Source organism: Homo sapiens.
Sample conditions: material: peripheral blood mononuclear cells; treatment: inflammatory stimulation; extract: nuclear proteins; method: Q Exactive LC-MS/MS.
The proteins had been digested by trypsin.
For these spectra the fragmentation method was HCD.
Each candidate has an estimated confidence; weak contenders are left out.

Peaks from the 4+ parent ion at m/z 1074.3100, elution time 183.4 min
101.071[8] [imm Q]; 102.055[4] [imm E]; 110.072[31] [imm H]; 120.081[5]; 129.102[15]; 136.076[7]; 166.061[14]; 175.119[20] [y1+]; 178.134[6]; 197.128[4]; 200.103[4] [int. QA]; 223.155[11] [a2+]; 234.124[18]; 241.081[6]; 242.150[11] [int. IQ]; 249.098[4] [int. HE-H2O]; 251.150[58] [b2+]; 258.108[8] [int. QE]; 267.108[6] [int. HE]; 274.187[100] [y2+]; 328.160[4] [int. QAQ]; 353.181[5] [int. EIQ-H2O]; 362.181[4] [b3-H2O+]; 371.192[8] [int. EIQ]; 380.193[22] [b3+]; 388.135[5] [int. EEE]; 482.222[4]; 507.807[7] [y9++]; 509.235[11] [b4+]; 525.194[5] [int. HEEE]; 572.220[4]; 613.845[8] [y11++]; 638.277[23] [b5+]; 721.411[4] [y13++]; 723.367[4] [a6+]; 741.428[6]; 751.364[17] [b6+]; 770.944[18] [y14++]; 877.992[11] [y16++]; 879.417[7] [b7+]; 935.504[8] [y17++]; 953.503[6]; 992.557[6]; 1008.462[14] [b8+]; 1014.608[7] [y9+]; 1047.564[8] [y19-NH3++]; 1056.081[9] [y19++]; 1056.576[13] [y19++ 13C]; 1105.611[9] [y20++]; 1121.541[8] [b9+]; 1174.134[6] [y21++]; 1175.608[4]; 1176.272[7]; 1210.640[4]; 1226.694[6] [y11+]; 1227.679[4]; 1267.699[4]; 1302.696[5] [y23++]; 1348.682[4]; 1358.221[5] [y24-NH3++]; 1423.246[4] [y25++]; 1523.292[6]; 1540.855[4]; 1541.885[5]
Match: LHEEEIQELQAQIQEQHVQIDVDVSKPDLTAALRDVR picked at isotope +1
Assignment confidence: 85%
Modifications: none; Chemical formula: C184H302N54O64; Theoretical neutral mass: 4292.2037 Da; Explained intensity: 79%; Species: Homo sapiens; Neutral mass: 4293.211 Da (M+1 peak)